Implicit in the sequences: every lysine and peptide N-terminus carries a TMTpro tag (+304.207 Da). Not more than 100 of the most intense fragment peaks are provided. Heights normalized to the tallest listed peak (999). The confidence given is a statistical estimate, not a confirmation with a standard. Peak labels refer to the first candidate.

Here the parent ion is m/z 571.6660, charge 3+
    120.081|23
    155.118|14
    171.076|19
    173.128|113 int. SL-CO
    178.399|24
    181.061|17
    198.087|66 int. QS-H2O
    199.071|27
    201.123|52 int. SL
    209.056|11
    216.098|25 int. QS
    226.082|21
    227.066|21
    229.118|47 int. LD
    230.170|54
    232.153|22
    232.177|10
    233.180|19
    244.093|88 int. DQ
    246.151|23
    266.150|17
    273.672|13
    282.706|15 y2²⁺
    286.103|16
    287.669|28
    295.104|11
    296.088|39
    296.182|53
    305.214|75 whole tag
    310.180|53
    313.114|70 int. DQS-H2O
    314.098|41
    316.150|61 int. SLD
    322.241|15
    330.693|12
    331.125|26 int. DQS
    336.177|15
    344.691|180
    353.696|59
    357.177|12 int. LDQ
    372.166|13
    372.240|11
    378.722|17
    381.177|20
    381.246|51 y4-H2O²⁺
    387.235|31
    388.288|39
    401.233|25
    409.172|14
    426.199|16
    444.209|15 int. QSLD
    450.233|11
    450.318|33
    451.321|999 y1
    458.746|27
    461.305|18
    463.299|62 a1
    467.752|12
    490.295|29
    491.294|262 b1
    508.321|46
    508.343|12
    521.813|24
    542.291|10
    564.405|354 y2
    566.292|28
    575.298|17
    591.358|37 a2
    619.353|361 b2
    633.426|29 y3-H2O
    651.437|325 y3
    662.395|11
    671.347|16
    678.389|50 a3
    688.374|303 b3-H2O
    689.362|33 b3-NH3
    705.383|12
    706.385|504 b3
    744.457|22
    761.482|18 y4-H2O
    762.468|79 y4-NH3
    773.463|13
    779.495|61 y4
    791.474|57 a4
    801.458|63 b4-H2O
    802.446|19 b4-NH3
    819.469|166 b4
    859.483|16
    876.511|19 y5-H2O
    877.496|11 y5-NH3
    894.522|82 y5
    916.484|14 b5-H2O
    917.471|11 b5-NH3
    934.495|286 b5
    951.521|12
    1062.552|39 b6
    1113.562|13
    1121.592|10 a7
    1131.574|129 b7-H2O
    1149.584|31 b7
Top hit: WQSLDQSIK - high
Modifications: only the fixed ones | Chemical formula: C65[13C]14H127N15[15N]4O22 | Precursor error: +0.4 ppm | Share of listed intensity explained: 78% | Bond coverage: 8 of 8 | Source protein: ARS-binding factor 2, mitochondrial (ABF2, Q02486) | Location: 154-162 | Taxon: Saccharomyces cerevisiae | Measured neutral mass: 1711.976 Da | Order not shown by the fragments: none

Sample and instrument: In terms of species, the sample is from Saccharomyces cerevisiae. Protease: trypsin. Fragmented by HCD.